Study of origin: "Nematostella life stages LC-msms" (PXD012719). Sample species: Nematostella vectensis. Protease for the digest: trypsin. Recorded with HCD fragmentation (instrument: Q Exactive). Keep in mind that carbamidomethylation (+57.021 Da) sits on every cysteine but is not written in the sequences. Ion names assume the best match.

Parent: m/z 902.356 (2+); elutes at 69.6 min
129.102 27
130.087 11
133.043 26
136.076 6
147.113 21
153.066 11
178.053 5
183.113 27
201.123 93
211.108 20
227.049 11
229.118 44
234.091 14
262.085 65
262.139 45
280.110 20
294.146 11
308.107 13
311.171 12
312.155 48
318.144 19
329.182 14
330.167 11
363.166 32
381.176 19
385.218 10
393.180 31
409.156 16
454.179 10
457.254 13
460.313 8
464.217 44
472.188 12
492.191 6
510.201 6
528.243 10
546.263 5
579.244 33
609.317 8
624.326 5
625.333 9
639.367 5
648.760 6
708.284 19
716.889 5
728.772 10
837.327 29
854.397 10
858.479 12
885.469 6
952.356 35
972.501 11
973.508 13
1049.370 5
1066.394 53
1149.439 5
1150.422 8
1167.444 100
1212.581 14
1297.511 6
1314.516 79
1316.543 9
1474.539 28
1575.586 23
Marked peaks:
y1-H2O: 129.102
y1-NH3: 130.087
immonium C(cam): 133.043
y1: 147.113
a2: 201.123
b2-H2O: 211.108
b2: 229.118
int TC-CO: 234.091
int TC: 262.085
y2: 262.139
int CF-CO: 280.110
int CF: 308.107
b3-H2O: 312.155
b3: 330.167
int FTN: 363.166
y3: 393.180
int TCF: 409.156
y4: 464.217
b4-H2O: 472.188
int TCFT: 510.201
y5: 579.244
y11-H2O^2: 648.760
y6: 708.284
y12-H2O^2: 728.772
y7: 837.327
y8: 952.356
y9-NH3: 1049.370
y9: 1066.394
y10-H2O: 1149.439
y10-NH3: 1150.422
y10: 1167.444
y11: 1314.516
y12: 1474.539
y13: 1575.586
Matches: {"EVTCFTNDEEDAMDK": "99%"}
Molecular formula: C72H110N18O32S2
Calculated mass: 1802.6975 Da
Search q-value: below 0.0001
Source protein: Uncharacterized protein (NEMVEDRAFT_v1g223602, A7T811)
Organism: Nematostella vectensis